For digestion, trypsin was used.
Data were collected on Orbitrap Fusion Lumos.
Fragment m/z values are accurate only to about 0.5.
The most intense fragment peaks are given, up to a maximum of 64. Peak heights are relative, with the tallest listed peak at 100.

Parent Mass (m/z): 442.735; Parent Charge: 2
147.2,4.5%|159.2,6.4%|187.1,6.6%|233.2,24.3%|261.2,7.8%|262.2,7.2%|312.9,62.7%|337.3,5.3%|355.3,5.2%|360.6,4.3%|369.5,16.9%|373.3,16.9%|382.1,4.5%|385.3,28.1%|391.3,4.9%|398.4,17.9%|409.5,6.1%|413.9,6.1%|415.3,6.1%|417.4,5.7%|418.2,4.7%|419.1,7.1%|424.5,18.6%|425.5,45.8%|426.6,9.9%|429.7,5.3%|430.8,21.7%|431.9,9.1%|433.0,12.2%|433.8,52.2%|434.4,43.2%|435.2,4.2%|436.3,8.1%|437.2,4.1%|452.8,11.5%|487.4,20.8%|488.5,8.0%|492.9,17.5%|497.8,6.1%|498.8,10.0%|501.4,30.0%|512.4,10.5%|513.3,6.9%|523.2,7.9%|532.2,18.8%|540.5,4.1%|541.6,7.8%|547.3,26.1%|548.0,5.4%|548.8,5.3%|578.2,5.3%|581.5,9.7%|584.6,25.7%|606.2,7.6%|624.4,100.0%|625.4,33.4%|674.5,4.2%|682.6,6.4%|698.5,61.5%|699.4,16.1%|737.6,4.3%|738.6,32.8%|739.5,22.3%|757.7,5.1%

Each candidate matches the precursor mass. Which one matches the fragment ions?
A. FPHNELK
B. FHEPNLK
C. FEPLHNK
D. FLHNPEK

(D)
Matched b and y ions stand at 7 for A, 7 for B, 9 for C and 11 for D.

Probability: 95%
Peaks accounted for: y5 (624.4), y5++ (312.9), prec-H2O++ (433.8), y5 13C (625.4), a2 (233.2), y4 (487.4), b3 (398.4), y6++ (369.5), y3 (373.3), b4 (512.4), y4 13C (488.5), b2 (261.2), y3-H2O (355.3), y1 (147.2), y6 (737.6)